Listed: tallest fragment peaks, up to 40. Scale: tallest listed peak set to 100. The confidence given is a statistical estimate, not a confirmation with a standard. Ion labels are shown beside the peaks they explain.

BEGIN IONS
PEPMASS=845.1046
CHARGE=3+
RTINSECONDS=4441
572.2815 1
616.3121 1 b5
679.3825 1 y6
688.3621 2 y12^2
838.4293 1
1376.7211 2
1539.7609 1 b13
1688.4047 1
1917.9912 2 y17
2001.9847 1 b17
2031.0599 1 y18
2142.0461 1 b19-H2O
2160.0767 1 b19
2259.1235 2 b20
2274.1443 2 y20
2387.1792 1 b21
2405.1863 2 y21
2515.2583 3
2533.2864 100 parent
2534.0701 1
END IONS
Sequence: KMNELGEEVKPHFMAIFSAVQK, high, 90%
Modified residues: none
Mass error: +2.0 ppm
Bond coverage: 11 of 21
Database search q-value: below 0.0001
Observed mass: 2532.292 Da
Residues the ladder does not order: N3-E4, G6-K10, P11-F13, M14-I16, S18-A19

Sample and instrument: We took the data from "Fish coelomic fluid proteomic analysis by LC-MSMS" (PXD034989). Proteolytic enzyme: trypsin. The instrument was timsTOF Pro.